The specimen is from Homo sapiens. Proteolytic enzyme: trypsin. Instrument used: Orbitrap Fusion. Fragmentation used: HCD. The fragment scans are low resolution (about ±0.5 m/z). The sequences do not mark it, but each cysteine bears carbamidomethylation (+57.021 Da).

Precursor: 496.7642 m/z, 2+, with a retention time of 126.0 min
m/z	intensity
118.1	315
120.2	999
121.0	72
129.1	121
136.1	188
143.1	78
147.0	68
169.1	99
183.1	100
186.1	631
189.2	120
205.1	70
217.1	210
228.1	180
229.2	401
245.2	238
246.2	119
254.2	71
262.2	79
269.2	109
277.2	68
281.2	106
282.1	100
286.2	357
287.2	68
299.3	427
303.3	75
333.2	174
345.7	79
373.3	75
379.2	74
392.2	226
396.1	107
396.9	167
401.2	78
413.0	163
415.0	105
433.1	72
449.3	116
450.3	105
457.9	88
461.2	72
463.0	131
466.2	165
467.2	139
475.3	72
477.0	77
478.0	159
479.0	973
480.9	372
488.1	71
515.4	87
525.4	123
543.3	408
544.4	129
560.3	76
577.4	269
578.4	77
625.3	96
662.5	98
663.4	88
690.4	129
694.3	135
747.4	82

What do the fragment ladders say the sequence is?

Precursor (2+) at m/z 496.7642: neutral mass 991.514 Da.

y series, read from the C-terminus, beginning at water plus a proton (19.018):
y1 118.1: +99.1 = V
y2 246.2: +128.1 = K/Q
y3 303.3: +57.1 = G
y4 450.3: +147.0 = F
y6 694.3: +244.0 = possibly D + E, or F + P, or L/I + M, or M(+15.99) + P
Between the last y ion and the whole peptide (MH+): 298.2 = an unresolved gap

From the N-terminus, the b series, with one proton (1.007) as its origin:
b2 186.1: +185.1 = possibly A + N, or G + K/Q
b3 299.3: +113.2 = L/I
b4 396.1: +96.8 = P
b5 543.3: +147.2 = F
b6 690.4: +147.1 = F
b7 747.4: +57.0 = G
Beyond the last b ion, up to the whole peptide (MH+, less water): 227.1 = possibly A + R, or K/Q + V, or L/I + N

These singly charged ions give only part of the sequence: <185.1>LPFFG(K/Q)V. Leu and Ile weigh the same, so both are written L.

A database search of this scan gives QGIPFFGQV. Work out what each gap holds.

QG weighs 185.080, for the gap of 185.1.
Whole peptide: calculated 991.513 Da, measured 991.514.

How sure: firm
Peak identities: 118.1: y1 | 246.2: y2 | 303.3: y3 | 450.3: y4 | 694.3: y6 | 186.1: b2 | 299.3: b3 | 396.1: b4 | 543.3: b5 | 690.4: b6 | 747.4: b7 | 228.1: y2-H2O | 229.2: y2-NH3 | 286.2: y3-NH3 | 433.1: y4-NH3 | 169.1: b2-NH3 | 281.2: b3-H2O | 379.2: b4-NH3 | 525.4: b5-H2O | 120.2: imm. F | 544.4: b5 13C